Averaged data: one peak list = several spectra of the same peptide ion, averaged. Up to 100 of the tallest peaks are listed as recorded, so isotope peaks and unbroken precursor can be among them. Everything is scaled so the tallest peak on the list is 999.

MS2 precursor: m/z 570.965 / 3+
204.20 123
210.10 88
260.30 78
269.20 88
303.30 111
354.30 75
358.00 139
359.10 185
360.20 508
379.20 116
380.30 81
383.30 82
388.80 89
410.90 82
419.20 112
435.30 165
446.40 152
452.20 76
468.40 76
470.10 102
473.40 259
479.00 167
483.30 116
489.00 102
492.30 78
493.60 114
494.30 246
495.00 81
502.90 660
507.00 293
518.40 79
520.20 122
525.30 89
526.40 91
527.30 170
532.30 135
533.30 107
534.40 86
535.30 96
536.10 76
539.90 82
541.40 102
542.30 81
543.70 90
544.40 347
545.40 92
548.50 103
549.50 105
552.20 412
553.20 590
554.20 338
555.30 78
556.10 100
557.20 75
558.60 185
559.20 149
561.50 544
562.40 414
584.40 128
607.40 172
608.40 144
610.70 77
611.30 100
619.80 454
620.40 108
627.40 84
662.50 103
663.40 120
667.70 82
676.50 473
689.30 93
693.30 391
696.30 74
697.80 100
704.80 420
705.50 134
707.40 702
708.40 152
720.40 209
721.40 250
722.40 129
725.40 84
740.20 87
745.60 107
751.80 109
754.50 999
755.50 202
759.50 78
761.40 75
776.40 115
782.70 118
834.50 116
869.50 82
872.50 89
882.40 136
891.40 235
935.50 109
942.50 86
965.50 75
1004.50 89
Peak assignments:
754.50 → b13 2+
707.40 → y7
502.90 → b8 2+
360.20 → y4
676.50 → b11 2+
619.80 → b10 2+
704.80 → b12 2+
544.40 → y6
473.40 → y5
891.40 → b7
446.40 → b7 2+
708.40 → y7 M+1
584.40 → b9 2+
204.20 → y2
776.40 → b6
303.30 → y3
935.50 → y9
545.40 → y6 M+1
1004.50 → b8
388.80 → b6 2+
410.90 → y8 2+
610.70 → b10-H2O 2+
468.40 → y9 2+
354.30 → y7 2+
Proposed sequence: NRNDYLDIYAIGVGK (confidence 0.99)
Mods: none; Calculated monoisotopic mass: 1709.8737 Da; Matched intensity: 38%; Bonds covered: 8 of 14; Order not fixed by the main ion series: N1-L6, G14-K15

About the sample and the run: Derived from Rattus norvegicus. Spectra were acquired by CID fragmentation. Low-resolution MS/MS; allow 0.5 m/z on fragment masses.